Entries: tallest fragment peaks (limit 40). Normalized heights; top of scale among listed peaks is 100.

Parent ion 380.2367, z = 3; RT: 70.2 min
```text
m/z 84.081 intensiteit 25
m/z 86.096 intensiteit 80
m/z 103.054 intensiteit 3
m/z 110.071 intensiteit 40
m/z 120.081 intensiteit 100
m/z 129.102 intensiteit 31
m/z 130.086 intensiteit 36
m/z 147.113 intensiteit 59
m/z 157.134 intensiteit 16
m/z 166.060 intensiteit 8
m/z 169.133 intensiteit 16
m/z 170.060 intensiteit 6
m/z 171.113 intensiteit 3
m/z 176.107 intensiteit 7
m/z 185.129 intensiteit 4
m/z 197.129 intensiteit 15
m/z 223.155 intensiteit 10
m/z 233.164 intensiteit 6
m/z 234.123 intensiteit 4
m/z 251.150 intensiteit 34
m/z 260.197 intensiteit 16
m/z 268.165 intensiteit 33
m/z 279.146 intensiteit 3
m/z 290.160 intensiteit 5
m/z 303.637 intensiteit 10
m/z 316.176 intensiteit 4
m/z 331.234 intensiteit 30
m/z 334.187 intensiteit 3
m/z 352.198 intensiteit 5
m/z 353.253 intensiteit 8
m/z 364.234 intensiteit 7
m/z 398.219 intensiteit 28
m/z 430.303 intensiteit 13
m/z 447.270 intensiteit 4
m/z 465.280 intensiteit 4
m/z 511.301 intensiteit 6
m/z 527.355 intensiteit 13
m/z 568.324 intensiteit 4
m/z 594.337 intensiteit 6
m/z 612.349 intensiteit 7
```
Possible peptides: {"FLHLTPVAIK": "secure, 99%"}
Calculated monoisotopic mass: 1137.6910 Da
Mass error: -2.4 ppm
Intensity explained: 91%
Cleavages seen: 7 of 9
Organism: Homo sapiens
Neutral mass: 1137.688 Da
Termini: one end was not made by the enzyme
Marked peaks: 120.081 = immonium F, 86.096 = immonium L/I, 147.113 = y1, 110.071 = immonium H, 130.086 = y1-NH3, 251.150 = LH internal, 268.165 = PVA internal, 129.102 = y1-H2O, 331.234 = y3, 398.219 = b3, 84.081 = immonium K-NH3, 260.197 = y2, 169.133 = PV-CO internal, 157.134 = AI-CO internal, 197.129 = PV internal, 527.355 = y5, 430.303 = y4, 223.155 = LH-CO internal, 612.349 = b5, 364.234 = LHL internal, 594.337 = b5-H2O, 511.301 = b4, 233.164 = a2, 352.198 = HLT internal, 465.280 = LHLT internal, 185.129 = AI internal, 171.113 = VA internal, 334.187 = HLT-H2O internal

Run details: Species listed for the study: Caenorhabditis elegans and Homo sapiens. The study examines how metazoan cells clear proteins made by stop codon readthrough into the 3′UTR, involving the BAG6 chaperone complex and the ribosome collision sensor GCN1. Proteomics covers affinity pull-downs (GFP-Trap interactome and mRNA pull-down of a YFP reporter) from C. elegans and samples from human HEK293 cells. The protease here was trypsin. Instrument: Q Exactive HF (fragmentation by HCD).